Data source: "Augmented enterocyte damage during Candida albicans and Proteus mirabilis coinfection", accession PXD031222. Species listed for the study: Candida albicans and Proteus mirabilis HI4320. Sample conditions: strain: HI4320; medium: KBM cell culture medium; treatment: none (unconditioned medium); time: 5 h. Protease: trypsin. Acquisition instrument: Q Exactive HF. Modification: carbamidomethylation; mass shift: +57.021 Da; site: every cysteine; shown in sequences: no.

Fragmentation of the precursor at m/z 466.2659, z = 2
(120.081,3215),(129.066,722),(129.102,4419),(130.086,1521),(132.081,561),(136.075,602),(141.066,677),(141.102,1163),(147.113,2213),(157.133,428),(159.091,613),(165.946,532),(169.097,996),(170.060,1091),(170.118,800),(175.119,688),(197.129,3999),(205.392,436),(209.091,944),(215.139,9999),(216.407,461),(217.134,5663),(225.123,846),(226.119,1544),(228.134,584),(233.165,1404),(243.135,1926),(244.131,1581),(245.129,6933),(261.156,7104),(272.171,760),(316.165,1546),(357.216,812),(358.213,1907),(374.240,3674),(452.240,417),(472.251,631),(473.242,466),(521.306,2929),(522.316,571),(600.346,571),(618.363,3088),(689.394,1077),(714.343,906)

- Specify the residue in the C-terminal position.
  It is lysine (K).

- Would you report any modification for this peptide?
  No, nothing to report.

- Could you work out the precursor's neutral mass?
  M = (m/z − 1.00728) × 2 = 930.517 Da.

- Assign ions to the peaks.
  215.139 = a2, 261.156 = y2, 245.129 = int. PF, 217.134 = int. PF-CO, 129.102 = y1-H2O, 374.240 = y3, 120.081 = immonium F, 618.363 = y5, 521.306 = y4, 147.113 = y1, 243.135 = b2, 358.213 = int. PFI, 244.131 = y2-NH3, 316.165 = int. APF, 130.086 = y1-NH3, 141.102 = int. AP-CO, 689.394 = y6, 169.097 = int. AP, 225.123 = b2-H2O, 357.216 = y3-NH3, 228.134 = int. IN

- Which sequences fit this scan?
  ELAPFINK
Reliability: 99%

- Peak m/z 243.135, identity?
  It is b2 at m/z 243.135: the first 2 residues (EL), charge 1+.